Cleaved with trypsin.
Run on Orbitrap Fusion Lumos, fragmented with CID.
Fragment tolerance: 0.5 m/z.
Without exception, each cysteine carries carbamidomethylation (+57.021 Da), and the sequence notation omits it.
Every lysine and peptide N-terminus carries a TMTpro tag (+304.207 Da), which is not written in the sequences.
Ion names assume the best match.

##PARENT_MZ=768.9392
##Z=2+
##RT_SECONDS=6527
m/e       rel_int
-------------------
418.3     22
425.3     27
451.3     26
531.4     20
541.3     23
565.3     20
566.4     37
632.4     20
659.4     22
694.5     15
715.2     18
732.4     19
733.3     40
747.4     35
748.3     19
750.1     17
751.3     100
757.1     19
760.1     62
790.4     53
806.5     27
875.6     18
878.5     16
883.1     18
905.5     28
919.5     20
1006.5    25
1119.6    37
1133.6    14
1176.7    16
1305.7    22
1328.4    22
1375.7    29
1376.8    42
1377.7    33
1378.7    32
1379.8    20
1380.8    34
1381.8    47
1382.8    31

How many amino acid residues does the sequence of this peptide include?
It has 10 residues.

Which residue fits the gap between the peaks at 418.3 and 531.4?
Gap: 113.1 | Match: leucine or isoleucine (L/I) | Residue mass: 113.1

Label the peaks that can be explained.
- 878.5: y7
- 1006.5: y8
- 1119.6: y9
- 418.3: b1
- 531.4: b2
- 659.4: b3
- 806.5: b4
- 919.5: b5
- 1176.7: b7
- 1305.7: b8
- 760.1: parent-H2O++

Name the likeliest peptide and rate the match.
LIQFLQEEGR [99%]

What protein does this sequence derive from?
Coiled-coil domain-containing protein 8 (Ccdc8, P62521), residues 41 to 50.